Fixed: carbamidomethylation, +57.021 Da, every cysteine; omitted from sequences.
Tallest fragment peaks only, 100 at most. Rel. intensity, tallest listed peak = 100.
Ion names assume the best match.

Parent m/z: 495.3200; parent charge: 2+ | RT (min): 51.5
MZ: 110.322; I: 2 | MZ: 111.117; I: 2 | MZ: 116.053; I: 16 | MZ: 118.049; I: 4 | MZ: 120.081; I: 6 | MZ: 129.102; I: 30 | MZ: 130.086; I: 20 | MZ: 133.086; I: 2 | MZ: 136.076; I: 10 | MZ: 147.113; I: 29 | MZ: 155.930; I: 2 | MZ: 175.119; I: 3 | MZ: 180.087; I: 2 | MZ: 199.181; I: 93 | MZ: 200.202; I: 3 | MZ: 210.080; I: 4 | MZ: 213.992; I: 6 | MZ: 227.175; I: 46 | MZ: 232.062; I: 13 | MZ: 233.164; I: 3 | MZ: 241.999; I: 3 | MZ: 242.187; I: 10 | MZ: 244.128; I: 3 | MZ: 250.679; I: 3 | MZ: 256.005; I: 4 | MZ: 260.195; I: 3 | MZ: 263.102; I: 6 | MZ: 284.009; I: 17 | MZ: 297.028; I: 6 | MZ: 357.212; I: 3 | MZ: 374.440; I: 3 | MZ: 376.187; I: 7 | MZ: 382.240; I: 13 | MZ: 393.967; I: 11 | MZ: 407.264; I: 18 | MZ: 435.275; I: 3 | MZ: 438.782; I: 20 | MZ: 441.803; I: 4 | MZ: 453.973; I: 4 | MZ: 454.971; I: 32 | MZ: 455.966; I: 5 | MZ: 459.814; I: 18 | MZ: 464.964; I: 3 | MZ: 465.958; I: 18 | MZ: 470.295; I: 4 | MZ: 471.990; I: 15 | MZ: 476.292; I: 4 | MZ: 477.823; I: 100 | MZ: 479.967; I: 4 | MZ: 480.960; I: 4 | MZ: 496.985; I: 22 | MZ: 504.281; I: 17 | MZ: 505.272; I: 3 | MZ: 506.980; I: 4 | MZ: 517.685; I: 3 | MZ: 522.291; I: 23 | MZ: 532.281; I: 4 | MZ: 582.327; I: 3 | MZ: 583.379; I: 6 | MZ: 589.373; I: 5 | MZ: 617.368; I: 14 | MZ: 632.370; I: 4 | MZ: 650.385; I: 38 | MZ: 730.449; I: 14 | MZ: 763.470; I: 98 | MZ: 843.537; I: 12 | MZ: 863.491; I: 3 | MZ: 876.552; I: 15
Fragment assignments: 120.081 imm(F); 129.102 y(1)-H2O; 130.086 y(1)-NH3; 147.113 y(1); 199.181 a(2); 227.175 b(2); 242.187 y(2)-H2O; 244.128 internal KD; 260.195 y(2); 263.102 internal DF; 357.212 b(6)-NH3^2; 376.187 internal DFL; 382.240 y(6)^2; 407.264 y(3); 438.782 y(7)^2; 470.295 internal LLKD; 504.281 y(4)-H2O; 522.291 y(4); 583.379 b(5); 632.370 y(5)-H2O; 650.385 y(5); 730.449 b(6); 763.470 y(6); 843.537 b(7); 876.552 y(7)
Best hit: LLLKDFLK
Reliability: 90%
Monoisotopic mass: 988.6321 Da
Order not shown by the fragments: none

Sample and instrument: Sample: Homo sapiens. Ion dissociation was performed by HCD.